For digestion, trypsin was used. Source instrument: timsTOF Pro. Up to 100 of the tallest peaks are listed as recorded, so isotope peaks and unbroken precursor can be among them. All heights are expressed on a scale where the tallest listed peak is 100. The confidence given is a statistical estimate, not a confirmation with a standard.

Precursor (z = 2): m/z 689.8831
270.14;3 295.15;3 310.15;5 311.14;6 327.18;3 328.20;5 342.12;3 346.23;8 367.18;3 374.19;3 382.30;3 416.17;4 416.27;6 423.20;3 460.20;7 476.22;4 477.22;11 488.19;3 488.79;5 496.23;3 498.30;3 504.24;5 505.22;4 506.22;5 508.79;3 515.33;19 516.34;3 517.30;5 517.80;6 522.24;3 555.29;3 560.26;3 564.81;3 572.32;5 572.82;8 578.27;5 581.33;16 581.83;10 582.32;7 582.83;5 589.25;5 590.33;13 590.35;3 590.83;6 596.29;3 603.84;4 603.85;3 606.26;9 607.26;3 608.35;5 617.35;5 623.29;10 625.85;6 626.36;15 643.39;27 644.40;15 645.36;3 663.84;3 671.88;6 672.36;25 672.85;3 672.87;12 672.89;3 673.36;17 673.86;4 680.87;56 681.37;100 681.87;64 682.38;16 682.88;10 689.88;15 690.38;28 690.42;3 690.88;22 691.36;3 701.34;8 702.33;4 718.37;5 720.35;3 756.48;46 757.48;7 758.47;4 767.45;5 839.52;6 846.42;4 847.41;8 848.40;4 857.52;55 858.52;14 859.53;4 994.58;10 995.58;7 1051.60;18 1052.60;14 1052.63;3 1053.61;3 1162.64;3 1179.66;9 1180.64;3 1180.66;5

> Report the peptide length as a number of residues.
13 residues long.

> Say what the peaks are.
| m/z | ion |
|---|---|
| 310.15 | b3-H2O+ |
| 311.14 | b3-NH3+ |
| 328.20 | y3-NH3+ |
| 416.27 | y4+ |
| 488.79 | y9-H2O++ |
| 498.30 | y5-NH3+ |
| 504.24 | b5-H2O+ |
| 505.22 | b5-NH3+ |
| 515.33 | y5+ |
| 517.30 | y10-H2O++ |
| 517.80 | y10-NH3++ |
| 522.24 | b5+ |
| 581.33 | y11-H2O++ |
| 581.83 | y11-H2O++ 13C |
| 590.33 | y11++ |
| 590.83 | y11++ 13C |
| 606.26 | b6-NH3+ |
| 607.26 | b6-NH3+ 13C |
| 623.29 | b6+ |
| 625.85 | y12++ |
| 626.36 | y6-NH3+ |
| 643.39 | y6+ |
| 644.40 | y6+ 13C |
| 680.87 | parent-H2O++ |
| 681.37 | parent-NH3++ |
| 681.87 | parent-NH3++ 13C |
| 682.38 | parent-NH3++ 13C2 |
| 682.88 | parent-NH3++ 13C3 |
| 689.88 | parent++ |
| 718.37 | b7-H2O+ |
| 756.48 | y7+ |
| 757.48 | y7+ 13C |
| 758.47 | y7+ 13C2 |
| 839.52 | y8-H2O+ |
| 846.42 | b8-H2O+ |
| 847.41 | b8-NH3+ |
| 857.52 | y8+ |
| 858.52 | y8+ 13C |
| 859.53 | y8+ 13C2 |
| 994.58 | y9+ |
| 995.58 | y9+ 13C |
| 1051.60 | y10+ |
| 1052.60 | y10+ 13C |
| 1053.61 | y10+ 13C2 |
| 1162.64 | y11-NH3+ |
| 1179.66 | y11+ |
| 1180.66 | y11+ 13C |

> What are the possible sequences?
QAQGHTLQVAGLR
Estimated confidence: firm, 99%

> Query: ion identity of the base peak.
The peak at m/z 681.37 is parent-NH3++: the whole peptide after loss of ammonia.